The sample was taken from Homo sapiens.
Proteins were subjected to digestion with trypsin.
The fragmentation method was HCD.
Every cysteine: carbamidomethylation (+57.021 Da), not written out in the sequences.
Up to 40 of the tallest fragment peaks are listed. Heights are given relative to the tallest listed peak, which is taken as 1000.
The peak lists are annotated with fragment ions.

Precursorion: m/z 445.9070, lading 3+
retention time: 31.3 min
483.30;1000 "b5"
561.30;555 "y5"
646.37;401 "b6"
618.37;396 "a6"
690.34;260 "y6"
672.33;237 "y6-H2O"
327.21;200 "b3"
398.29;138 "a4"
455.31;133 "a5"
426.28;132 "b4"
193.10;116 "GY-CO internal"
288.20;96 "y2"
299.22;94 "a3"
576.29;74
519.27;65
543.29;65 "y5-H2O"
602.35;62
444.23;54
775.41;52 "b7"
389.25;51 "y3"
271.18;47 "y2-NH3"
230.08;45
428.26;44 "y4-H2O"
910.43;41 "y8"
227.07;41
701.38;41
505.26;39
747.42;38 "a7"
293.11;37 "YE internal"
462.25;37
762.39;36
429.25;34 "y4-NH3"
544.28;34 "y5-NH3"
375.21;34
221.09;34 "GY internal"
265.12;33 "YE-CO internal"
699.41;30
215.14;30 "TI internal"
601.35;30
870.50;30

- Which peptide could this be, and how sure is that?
  RAVVGYEDGTIR, 99%

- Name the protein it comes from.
  Angio-associated migratory cell protein (AAMP, Q13685), residues 229 to 240.

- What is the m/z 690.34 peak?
  Ion: y6. m/z: 690.34. Corresponds to the last 6 residues (EDGTIR), charge 1+.

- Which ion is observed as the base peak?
  The identity of the m/z 483.30 peak is b5: the first 5 residues (RAVVG), charge 1+.

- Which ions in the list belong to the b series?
  b3, b4, b5, b6 and b7.